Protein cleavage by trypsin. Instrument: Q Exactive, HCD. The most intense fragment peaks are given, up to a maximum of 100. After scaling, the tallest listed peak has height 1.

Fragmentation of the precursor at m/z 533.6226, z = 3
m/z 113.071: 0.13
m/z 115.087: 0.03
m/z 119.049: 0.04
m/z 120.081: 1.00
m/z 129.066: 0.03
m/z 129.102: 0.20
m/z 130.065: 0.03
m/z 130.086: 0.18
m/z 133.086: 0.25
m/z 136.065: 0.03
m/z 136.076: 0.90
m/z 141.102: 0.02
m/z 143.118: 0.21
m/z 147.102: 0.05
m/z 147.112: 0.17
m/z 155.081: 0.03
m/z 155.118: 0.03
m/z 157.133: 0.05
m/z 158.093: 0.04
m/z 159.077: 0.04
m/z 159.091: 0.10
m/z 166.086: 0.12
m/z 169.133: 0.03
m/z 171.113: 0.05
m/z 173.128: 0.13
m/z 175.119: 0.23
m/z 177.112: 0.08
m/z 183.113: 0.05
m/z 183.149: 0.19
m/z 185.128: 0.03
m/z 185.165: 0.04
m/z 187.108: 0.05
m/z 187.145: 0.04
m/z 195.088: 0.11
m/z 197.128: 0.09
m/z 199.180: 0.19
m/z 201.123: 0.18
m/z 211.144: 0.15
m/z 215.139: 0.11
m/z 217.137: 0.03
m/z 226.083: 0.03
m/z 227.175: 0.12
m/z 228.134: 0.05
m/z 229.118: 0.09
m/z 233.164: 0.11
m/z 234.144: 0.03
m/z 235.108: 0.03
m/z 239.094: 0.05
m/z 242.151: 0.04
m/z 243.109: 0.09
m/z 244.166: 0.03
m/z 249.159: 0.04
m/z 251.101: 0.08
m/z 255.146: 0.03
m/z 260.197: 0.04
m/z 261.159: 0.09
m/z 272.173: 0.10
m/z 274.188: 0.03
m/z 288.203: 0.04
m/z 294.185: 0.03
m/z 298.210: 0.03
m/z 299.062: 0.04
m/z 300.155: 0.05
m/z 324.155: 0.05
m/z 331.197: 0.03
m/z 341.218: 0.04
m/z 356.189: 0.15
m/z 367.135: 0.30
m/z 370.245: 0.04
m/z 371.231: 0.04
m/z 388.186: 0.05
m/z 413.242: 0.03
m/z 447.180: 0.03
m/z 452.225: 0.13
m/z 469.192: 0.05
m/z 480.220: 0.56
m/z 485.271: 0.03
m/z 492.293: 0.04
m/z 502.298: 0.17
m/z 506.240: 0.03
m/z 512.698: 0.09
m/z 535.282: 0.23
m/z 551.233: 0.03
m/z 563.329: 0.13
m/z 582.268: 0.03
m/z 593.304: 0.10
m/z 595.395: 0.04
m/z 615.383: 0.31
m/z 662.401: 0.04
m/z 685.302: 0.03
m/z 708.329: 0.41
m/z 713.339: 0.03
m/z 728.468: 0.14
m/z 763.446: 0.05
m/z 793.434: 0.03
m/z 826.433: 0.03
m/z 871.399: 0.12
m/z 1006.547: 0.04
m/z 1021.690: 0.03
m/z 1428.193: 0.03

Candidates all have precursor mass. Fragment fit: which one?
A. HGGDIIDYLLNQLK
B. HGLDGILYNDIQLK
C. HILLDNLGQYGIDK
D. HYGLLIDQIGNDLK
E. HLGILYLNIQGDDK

A = HGGDIIDYLLNQLK.

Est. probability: 0.99
Assignments: 129.102 [y1-H2O] | 130.086 [y1-NH3] | 136.076 [immonium Y] | 147.112 [y1] | 195.088 [b2] | 260.197 [y2] | 341.218 [int LLN] | 367.135 [b4] | 370.245 [y3-H2O] | 371.231 [y3-NH3] | 452.225 [a5] | 480.220 [b5] | 485.271 [y4-NH3] | 502.298 [y4] | 593.304 [b6] | 615.383 [y5] | 708.329 [b7] | 728.468 [y6] | 871.399 [b8] | 1006.547 [y8]